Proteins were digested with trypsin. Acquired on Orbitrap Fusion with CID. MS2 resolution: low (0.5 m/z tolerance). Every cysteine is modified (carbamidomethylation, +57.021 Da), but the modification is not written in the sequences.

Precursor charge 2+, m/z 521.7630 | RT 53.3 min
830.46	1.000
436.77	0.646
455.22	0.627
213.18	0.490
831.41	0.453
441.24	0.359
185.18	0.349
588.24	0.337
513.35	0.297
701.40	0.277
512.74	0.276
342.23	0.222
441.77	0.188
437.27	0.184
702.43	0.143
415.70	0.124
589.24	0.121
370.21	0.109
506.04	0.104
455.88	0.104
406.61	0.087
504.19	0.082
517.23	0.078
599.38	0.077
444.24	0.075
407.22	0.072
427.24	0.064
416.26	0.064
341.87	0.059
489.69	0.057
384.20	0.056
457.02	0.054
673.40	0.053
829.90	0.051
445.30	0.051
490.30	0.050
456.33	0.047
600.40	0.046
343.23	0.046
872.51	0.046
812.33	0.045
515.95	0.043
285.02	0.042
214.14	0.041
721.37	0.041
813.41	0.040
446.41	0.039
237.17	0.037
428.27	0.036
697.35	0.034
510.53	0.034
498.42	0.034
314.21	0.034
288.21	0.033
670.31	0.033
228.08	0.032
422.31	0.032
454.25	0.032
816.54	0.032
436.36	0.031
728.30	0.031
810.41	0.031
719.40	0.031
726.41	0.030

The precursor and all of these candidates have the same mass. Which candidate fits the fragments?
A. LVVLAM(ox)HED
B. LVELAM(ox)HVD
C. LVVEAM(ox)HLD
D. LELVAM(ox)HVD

Result: B, LVELAM(ox)HVD. Count of matched b and y ions: 4 for A, 11 for B, 7 for C and 6 for D.

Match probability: 99%
Fragment assignments: [(185.18, "a2"), (213.18, "b2"), (314.21, "a3"), (342.23, "b3"), (370.21, "y3"), (415.70, "y7++"), (437.27, "b4-H2O"), (455.22, "b4"), (512.74, "precursor-H2O++"), (517.23, "y4"), (588.24, "y5"), (589.24, "y5 isotope"), (673.40, "b6"), (701.40, "y6"), (702.43, "y6 isotope"), (810.41, "b7"), (812.33, "y7-H2O"), (830.46, "y7"), (831.41, "y7 isotope")]